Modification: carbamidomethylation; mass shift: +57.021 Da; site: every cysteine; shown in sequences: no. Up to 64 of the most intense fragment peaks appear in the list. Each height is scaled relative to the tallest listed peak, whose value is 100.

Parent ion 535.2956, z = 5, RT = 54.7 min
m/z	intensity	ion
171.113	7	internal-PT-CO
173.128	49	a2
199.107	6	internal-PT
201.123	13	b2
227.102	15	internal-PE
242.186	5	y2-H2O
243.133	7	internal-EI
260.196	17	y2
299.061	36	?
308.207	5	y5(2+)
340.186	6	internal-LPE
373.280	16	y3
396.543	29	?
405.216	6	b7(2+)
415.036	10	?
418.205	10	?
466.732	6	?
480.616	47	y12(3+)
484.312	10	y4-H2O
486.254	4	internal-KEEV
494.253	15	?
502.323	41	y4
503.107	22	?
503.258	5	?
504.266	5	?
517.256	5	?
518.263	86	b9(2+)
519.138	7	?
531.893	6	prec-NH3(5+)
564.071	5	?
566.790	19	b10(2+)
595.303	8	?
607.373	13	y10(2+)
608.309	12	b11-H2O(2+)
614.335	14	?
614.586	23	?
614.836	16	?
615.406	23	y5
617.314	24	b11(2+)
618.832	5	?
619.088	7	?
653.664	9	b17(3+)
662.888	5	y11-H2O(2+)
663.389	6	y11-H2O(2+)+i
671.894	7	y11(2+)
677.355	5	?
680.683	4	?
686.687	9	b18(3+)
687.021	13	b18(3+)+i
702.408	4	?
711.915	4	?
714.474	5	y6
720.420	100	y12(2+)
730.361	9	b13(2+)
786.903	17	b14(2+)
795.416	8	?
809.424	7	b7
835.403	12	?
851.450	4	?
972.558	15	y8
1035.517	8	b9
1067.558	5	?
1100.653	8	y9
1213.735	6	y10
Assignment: SISDHRLPEPTPEIKEEVLEILK - almost certain
Modifications: none; Molecular formula: C119H198N30O39; Precursor error: -0.6 ppm; Share of listed intensity explained: 71%; Bonds covered: 14 of 22; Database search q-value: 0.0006

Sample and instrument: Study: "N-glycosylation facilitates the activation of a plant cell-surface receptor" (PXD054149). Sample origin: Arabidopsis thaliana. Experimental condition: material: seedlings, MIK2-HA gel band; genotype: 35S::MIK2-HA overexpression; time: 2 weeks; medium: 1/2 MS plates; extract: anti-HA immunoprecipitation, in-gel trypsin digest. The protease here was trypsin. Fragmentation was carried out by HCD, with Orbitrap Fusion Lumos as the instrument.